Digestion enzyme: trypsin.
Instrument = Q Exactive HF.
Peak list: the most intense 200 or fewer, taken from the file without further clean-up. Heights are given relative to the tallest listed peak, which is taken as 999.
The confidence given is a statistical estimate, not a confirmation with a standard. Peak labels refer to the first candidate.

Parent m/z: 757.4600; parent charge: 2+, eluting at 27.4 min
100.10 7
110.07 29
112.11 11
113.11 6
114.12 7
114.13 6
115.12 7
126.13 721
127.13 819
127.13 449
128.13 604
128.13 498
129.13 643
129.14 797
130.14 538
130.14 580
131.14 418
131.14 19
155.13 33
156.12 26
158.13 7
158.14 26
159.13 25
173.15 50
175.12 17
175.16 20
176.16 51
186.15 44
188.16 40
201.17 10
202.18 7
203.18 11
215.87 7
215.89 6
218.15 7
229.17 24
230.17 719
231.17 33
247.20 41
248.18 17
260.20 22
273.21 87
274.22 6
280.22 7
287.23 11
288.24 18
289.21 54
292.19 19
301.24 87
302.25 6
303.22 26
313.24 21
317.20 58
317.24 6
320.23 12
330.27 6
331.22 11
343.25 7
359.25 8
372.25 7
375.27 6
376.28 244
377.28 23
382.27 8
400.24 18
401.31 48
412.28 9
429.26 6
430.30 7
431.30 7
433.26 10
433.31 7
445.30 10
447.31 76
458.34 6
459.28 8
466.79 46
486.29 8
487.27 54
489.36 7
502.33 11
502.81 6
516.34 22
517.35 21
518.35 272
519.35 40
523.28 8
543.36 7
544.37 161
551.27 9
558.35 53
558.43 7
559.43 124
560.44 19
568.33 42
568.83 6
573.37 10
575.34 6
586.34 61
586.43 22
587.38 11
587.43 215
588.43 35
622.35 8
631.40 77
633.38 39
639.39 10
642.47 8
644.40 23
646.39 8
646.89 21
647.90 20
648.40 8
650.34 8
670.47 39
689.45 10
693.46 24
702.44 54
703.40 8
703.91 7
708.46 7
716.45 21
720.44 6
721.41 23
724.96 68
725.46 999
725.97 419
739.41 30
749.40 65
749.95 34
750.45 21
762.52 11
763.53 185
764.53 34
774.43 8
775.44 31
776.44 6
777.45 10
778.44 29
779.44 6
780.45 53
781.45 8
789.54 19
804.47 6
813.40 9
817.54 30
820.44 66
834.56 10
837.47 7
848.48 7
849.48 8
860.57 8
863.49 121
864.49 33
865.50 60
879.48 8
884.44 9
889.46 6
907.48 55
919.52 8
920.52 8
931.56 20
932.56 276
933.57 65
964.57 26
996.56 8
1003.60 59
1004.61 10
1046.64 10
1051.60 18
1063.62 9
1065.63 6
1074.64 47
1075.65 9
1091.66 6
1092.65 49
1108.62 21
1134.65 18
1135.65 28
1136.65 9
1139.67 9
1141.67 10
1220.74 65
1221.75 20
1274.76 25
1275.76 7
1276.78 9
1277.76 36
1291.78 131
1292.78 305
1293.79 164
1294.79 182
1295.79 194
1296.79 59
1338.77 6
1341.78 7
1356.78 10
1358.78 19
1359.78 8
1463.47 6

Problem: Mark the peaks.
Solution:
376.28  y1
447.31  y2
518.35  y3
633.38  y4
780.45  y5
587.43  b1
996.56  b4
359.25  y1-17
863.49  y6-64
670.47  b2-64
716.45  b2-18
817.54  b3-64
932.56  b4-64
1003.60  b5-64
1074.64  b6-64
559.43  a1
725.46  precursor-64^2
230.17  whole tag
126.13  reporter
127.13  reporter
127.13  reporter
128.13  reporter
128.13  reporter
129.13  reporter
129.14  reporter
130.14  reporter
130.14  reporter
131.14  reporter
131.14  reporter
231.17  whole tag+i
377.28  y1+i
519.35  y3+i
560.44  a1+i
588.43  b1+i
781.45  y5+i
864.49  y6-64+i
933.57  b4-64+i
1004.61  b5-64+i
1075.65  b6-64+i

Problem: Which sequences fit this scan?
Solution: [+229.1629]-K[+229.1629]M[+15.9949]FDAAK[+229.1629]
Reliability: very high, 99%

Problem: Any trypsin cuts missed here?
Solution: Yes: after K1 (1 in all).

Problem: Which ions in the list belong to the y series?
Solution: y1, y2, y3, y4 and y5.

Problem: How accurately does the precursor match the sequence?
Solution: m/z calculated: 757.4544. Resulting error: +7.4 ppm.